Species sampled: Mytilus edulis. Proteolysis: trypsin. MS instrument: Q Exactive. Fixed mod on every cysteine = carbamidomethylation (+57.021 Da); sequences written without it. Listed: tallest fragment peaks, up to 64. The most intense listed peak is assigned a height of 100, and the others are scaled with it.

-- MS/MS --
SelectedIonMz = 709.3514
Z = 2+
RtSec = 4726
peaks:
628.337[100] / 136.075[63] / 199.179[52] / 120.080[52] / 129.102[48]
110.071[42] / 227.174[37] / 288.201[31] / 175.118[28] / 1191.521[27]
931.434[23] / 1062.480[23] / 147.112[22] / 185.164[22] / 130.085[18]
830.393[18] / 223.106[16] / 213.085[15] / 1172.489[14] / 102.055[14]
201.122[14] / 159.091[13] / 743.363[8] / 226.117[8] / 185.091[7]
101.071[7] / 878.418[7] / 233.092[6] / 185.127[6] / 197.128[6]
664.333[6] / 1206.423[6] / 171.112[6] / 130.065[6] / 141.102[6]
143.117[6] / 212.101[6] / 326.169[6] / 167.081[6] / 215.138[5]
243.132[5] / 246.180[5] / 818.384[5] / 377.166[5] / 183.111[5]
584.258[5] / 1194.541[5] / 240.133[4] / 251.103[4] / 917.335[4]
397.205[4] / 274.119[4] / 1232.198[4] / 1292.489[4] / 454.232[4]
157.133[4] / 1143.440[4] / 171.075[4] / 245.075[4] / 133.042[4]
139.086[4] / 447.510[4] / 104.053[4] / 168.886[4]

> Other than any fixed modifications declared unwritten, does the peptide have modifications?
No modifications to list.

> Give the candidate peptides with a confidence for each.
LLEMTSDPNEIR
Match probability: 0.99

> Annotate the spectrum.
628.34 y5; 199.18 a2; 227.17 b2; 288.20 y2; 175.12 y1; 1191.52 y10; 931.43 y8; 1062.48 y9; 830.39 y7; 102.06 imm E; 743.36 y6; 104.05 imm M

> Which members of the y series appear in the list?
y1, y2, y5, y6, y7, y8, y9 and y10.

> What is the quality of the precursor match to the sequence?
The calculated m/z is 709.3532, so the error is -2.6 ppm.

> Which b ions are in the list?
b2.

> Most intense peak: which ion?
m/z 628.337: y5, the last 5 residues (PNEIR), charge 1+.